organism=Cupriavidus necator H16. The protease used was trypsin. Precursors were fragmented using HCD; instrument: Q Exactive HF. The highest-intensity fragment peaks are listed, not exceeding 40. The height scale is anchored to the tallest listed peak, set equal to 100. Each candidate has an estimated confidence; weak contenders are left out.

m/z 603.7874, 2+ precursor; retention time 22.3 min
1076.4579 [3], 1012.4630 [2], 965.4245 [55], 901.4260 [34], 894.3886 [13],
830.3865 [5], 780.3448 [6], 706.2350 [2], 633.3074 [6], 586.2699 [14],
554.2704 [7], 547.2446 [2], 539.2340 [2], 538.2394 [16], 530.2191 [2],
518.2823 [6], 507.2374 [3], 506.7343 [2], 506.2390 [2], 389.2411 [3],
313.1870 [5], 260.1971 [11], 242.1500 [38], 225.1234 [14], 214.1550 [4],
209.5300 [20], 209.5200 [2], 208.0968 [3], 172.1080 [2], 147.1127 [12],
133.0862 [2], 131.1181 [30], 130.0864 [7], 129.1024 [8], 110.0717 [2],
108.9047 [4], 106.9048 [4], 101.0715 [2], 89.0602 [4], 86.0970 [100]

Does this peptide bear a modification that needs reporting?
Yes, oxidation on M5.

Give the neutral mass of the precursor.
1205.560 Da, calculated as (m/z − 1.00728) × 2.

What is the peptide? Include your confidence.
IQANM[Oxidation]DEELK
Estimated probability: 0.99

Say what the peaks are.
{"86.0970": "immonium L/I", "965.4245": "y8", "242.1500": "b2", "901.4260": "y8-CH4SO", "538.2394": "y9-H2O(2+)", "225.1234": "b2-NH3", "894.3886": "y7", "147.1127": "y1", "260.1971": "y2", "129.1024": "y1-H2O", "130.0864": "y1-NH3", "633.3074": "y5", "518.2823": "y4", "780.3448": "y6", "830.3865": "y7-CH4SO", "313.1870": "b3", "214.1550": "a2", "389.2411": "y3", "1076.4579": "y9-NH3", "547.2446": "y9(2+)", "101.0715": "immonium Q"}

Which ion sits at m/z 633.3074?
m/z: 633.3074 | Ion: y5 | Description: the last 5 residues (DEELK), charge 1+

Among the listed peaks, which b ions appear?
b2 and b3.

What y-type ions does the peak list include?
y1, y2, y3, y4, y5, y6, y7, y8 and y9.